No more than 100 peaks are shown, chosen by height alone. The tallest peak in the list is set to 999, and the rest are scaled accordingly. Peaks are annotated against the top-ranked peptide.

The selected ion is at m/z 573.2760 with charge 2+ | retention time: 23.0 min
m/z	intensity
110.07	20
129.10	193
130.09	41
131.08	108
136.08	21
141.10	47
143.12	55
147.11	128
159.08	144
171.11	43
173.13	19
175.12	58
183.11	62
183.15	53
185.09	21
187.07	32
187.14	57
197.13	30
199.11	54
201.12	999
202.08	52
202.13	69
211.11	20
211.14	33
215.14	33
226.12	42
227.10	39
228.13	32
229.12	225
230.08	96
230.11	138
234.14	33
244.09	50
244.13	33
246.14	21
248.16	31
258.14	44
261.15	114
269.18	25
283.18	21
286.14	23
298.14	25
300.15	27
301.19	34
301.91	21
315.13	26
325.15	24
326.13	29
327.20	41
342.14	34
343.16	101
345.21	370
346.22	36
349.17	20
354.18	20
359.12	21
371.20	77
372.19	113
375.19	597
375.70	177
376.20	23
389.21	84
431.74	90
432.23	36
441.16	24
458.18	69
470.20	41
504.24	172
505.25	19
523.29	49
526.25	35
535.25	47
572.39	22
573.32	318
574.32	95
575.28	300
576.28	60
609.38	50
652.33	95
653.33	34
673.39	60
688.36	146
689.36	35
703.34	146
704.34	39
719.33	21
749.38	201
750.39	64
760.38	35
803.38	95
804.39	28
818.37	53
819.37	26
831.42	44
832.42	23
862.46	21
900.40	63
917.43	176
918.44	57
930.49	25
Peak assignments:
147.11  y1
261.15  y2
389.21  y3
504.24  y4
575.28  y5
688.36  y6
803.38  y7
917.43  y8
229.12  b2
343.16  b3
129.10  y1-H2O
130.09  y1-NH3
244.13  y2-NH3
371.20  y3-H2O
372.19  y3-NH3
900.40  y8-NH3
211.11  b2-H2O
325.15  b3-H2O
326.13  b3-NH3
441.16  b4-NH3
201.12  a2
159.08  AD-CO internal
187.07  AD internal
202.08  ND-CO internal
228.13  LN internal
230.08  ND internal
244.09  DQ internal
300.15  DLA internal
315.13  ADQ internal
202.13  a2 iso1
505.25  y4 iso1
576.28  y5 iso1
804.39  y7 iso1
918.44  y8 iso1
Likeliest peptide: DLNDLADQNK
Reliability: almost certain, 99%
Runners-up: none close
Calculated mass: 1144.5360 Da
Precursor mass error: +1.2 ppm
Share of listed intensity explained: 47%
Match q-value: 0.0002
Observed mass: 1144.537 Da
Residues whose order the peaks leave open: D1-L2

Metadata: Digested with trypsin. Peptides were fragmented with HCD and the spectra were recorded on Q Exactive.